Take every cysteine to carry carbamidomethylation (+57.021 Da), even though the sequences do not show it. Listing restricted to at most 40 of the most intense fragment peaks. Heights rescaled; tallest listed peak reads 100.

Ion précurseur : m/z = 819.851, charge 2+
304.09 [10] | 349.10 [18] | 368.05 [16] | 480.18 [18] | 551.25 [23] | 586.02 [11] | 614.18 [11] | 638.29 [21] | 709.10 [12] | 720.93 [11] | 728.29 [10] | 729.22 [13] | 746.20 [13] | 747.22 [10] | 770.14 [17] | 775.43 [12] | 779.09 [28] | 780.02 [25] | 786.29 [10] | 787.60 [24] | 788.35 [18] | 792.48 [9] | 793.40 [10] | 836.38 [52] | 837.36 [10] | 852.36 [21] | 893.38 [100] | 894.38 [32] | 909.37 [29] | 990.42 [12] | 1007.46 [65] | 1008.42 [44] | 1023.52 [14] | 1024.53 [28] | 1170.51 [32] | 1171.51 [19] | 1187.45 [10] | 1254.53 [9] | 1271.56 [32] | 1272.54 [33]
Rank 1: M[Oxidation]GYTYNGPTSAMSSR
P(correct): 99%
PTMs: oxidation on M1
Theoretical neutral mass: 1637.6814 Da
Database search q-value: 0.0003
Observed mass: 1637.687 Da
Residues whose order the peaks leave open: M1-Y3, P8-T9, S13-R15
Peak annotations:
349.10 y3
480.18 y4
551.25 y5
638.29 y6
836.38 y8
893.38 y9
1007.46 y10
1170.51 y11
586.02 y11++
1271.56 y12
368.05 b3
746.20 b6
990.42 y10-NH3
1254.53 y12-NH3
614.18 b5-H2O
728.29 b6-H2O
729.22 b6-NH3
786.29 b7-NH3
1272.54 b12-H2O
837.36 y8 isotope
894.38 y9 isotope
1008.42 y10 isotope
1171.51 y11 isotope

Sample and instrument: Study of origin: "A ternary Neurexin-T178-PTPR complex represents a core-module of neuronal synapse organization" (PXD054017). The study covers Mus musculus and Rattus norvegicus. The sample: material: brain membrane fraction; treatment: affinity purification with anti-NRX1-3; method: Orbitrap Elite, CID top10. Cleavage enzyme: trypsin. Peptide fragmentation: CID. Expect fragment mass errors of up to 0.5 m/z.